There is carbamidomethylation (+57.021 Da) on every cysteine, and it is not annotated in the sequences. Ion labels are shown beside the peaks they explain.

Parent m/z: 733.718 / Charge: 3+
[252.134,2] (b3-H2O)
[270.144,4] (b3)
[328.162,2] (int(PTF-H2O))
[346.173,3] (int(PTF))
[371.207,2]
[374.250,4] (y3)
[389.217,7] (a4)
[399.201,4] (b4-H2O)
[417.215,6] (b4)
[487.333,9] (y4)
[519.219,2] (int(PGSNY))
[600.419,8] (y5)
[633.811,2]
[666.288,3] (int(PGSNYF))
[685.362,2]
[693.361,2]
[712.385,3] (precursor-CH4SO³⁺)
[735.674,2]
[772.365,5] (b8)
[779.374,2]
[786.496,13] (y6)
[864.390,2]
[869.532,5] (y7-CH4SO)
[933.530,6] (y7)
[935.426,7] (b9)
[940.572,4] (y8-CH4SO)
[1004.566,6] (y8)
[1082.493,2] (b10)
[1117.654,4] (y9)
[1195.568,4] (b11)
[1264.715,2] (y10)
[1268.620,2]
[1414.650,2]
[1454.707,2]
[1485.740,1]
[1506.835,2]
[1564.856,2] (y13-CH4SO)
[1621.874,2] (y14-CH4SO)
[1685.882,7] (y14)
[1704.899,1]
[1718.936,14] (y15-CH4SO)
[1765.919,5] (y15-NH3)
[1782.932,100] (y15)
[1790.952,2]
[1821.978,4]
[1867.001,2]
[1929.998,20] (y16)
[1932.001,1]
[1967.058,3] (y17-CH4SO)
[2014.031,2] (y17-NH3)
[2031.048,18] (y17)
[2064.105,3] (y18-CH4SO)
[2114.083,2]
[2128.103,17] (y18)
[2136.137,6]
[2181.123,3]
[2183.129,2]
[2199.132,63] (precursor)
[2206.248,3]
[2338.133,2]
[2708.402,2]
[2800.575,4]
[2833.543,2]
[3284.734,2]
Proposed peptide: APTFPGSNYFLAM(+15.99)WIIAKR 0.99
Molecular formula: C105H155N25O25S | Theoretical neutral mass: 2198.1347 Da | Matched intensity: 86% | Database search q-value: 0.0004 | Order taken from the database: G6-N8, A17-R19

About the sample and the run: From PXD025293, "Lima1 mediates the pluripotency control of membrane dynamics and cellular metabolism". Organism(s): Mus musculus. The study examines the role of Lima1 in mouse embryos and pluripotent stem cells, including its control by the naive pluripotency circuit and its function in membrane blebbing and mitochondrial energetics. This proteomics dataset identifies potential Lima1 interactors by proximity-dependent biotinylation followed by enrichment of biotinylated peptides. The sample: treatment: proximity-dependent biotinylation of Lima1 interactors; extract: anti-biotin antibody enrichment of biotinylated peptides. Digested with trypsin. The spectra were recorded on timsTOF Pro. These are deconvoluted peaks, so an ion of higher charge, the precursor included, can appear at its 1+ m/z.